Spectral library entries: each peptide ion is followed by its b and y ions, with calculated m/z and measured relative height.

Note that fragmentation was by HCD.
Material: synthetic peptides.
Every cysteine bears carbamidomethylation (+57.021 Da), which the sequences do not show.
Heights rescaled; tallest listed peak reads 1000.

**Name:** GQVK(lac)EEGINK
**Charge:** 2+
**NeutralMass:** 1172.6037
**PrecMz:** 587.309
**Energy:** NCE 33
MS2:
186.087   1000 b2 / 889.463   733 y7 / 988.531   509 y8
689.346   481 y6 / 147.113   402 y1 / 261.156   262 y2
431.261   250 y4 / 560.304   219 y5 / 285.156   149 b3
494.769   95 y8 2+ / 445.235   84 y7 2+ / 374.240   42 y3
457.235   39 b8 2+ / 514.256   29 b9 2+ / 614.314   29 b5
1027.505   26 b9 / 485.272   26 b4 / 372.182   14 b6 2+

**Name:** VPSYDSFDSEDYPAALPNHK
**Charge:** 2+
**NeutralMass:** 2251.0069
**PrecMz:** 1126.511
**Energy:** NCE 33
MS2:
495.267   1000 y4 / 847.478   577 y8 / 1010.542   300 y9
284.172   272 y2 / 608.352   227 y5 / 147.113   193 y1
1341.643   143 y12 / 197.128   131 b2 / 679.389   120 y6
1456.670   97 y13 / 1405.543   86 b12

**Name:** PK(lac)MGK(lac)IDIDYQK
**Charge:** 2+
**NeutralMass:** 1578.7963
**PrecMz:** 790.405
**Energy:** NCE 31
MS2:
1482.751   1000 y11 / 298.176   772 b2 / 1027.549   512 b8
147.113   462 y1 / 429.217   357 b3 / 1151.594   340 y9
553.262   308 y4 / 438.235   304 y3 / 1282.635   302 y10
666.346   251 y5 / 914.465   245 b7 / 641.821   190 y10 2+
781.373   159 y6 / 799.438   151 b6 / 1142.576   114 b9
576.301   97 y9 2+ / 894.457   73 y7 / 1094.573   59 y8
717.353   53 b11 2+ / 571.792   38 b9 2+ / 1305.640   31 b10
741.879   29 y11 2+ / 514.278   26 b8 2+

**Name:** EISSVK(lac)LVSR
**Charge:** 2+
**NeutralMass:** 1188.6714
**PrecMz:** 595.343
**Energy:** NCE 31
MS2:
947.552   1000 y8 / 674.420   862 y5 / 474.303   515 y4
175.119   504 y1 / 262.151   384 y2 / 773.488   342 y6
860.520   339 y7 / 361.219   298 y3 / 243.134   254 b2
387.248   177 y6 2+ / 330.166   108 b3 / 337.713   97 y5 2+
430.764   47 y7 2+ / 417.198   44 b4 / 516.266   29 b5
358.695   20 b6 2+ / 716.383   16 b6 / 829.467   4 b7
530.822   3 y9 2+